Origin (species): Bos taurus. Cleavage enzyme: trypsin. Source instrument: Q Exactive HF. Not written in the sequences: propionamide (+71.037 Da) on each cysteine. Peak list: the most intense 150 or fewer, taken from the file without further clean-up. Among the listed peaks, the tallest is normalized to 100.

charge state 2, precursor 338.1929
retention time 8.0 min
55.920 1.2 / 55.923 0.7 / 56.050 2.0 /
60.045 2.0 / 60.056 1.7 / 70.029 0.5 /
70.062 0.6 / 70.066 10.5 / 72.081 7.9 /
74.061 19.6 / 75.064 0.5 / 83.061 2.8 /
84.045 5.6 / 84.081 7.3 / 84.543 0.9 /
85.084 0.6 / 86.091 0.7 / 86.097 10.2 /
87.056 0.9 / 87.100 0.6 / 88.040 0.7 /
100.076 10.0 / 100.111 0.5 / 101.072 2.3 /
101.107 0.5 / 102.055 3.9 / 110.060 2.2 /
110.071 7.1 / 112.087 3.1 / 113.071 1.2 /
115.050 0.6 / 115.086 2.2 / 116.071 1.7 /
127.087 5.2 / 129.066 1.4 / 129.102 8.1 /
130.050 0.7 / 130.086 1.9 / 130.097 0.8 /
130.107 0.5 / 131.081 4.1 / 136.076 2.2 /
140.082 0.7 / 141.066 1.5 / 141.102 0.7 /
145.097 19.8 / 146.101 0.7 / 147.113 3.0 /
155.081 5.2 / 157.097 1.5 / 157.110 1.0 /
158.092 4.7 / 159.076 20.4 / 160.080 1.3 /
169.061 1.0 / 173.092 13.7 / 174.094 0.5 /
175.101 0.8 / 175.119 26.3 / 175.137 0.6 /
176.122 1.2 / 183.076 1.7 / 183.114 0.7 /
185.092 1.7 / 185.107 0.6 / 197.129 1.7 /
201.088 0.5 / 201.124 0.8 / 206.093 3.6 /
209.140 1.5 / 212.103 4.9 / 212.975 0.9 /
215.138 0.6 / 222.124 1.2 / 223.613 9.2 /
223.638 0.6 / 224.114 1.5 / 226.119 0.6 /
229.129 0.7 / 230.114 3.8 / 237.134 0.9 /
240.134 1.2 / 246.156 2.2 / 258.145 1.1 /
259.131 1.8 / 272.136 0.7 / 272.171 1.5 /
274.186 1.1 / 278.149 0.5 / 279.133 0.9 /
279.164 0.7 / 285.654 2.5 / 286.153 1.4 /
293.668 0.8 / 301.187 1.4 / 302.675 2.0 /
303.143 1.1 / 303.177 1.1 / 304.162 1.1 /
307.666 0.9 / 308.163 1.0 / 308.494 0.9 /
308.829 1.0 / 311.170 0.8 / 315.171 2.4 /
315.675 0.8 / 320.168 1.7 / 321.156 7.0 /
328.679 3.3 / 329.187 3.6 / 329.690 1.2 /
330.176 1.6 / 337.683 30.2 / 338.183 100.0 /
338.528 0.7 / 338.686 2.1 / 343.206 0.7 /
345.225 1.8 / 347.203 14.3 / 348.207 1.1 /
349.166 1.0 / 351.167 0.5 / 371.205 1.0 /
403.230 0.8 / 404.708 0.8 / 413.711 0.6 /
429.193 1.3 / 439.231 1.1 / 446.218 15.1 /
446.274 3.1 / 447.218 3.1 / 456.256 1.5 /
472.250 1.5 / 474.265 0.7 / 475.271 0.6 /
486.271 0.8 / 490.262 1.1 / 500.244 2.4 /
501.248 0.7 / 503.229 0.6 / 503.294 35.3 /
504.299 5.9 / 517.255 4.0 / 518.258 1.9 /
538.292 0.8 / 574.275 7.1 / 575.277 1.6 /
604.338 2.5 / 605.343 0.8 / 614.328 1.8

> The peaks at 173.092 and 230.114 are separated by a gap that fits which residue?
The gap equals 57.022 and corresponds to glycine (G), which has a residue mass of 57.021.

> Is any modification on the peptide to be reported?
No, nothing to report.

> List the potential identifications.
ATGVTAR, high

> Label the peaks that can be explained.
V immonium	72.081
T immonium	74.061
T immonium isotope	75.064
R-NH3 immonium	112.087
a2	145.097
a2 isotope	146.101
b2-H2O	155.081
y1-H2O	157.110
y1-NH3	158.092
b2	173.092
b2 isotope	174.094
y1	175.119
y1 isotope	176.122
b3-H2O	212.103
y4++	223.638
y2-NH3	229.129
b3	230.114
int TGV-H2O	240.134
y2	246.156
int TGV	258.145
y6-H2O++	293.668
y6++	302.675
y6++ isotope	303.177
b4-H2O	311.170
y3-NH3	330.176
y3	347.203
y3 isotope	348.207
y4	446.274
y5-NH3	486.271
y5	503.294
y5 isotope	504.299
y6	604.338
y6 isotope	605.343

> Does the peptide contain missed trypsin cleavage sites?
It has none.

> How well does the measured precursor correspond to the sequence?
Computed m/z 338.1928, giving +0.2 ppm error.

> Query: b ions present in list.
b2 and b3.

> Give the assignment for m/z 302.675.
That peak, m/z 302.675, is y6++: the last 6 residues (TGVTAR), charge 2+.